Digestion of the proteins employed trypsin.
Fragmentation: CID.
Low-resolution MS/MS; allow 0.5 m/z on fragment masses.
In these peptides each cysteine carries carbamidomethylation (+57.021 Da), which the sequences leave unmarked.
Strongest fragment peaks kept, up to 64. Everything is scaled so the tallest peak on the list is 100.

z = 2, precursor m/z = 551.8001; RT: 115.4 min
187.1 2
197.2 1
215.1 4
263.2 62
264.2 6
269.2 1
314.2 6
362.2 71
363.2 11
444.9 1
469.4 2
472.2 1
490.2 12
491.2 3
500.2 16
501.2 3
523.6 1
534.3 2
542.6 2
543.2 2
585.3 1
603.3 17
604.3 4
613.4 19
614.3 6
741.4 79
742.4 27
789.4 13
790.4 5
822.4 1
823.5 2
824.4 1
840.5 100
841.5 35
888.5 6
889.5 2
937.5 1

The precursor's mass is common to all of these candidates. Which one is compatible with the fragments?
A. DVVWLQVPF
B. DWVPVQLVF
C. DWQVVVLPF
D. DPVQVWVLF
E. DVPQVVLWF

Answer A: DVVWLQVPF. The number of matched b and y ions is 13 for A, 1 for B, 3 for C, 2 for D and 3 for E.

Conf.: almost certain
Fragment assignments: 263.2: y(2), 362.2: y(3), 490.2: y(4), 603.3: y(5), 789.4: y(6), 888.5: y(7), 215.1: b(2), 314.2: b(3), 500.2: b(4), 613.4: b(5), 741.4: b(6), 840.5: b(7), 937.5: b(8), 822.4: b(7)-H2O, 823.5: b(7)-NH3, 187.1: a(2), 363.2: y(3) isotope, 491.2: y(4) isotope, 501.2: b(4) isotope, 604.3: y(5) isotope, 614.3: b(5) isotope, 742.4: b(6) isotope, 790.4: y(6) isotope, 824.4: b(7)-NH3 isotope, 841.5: b(7) isotope, 889.5: y(7) isotope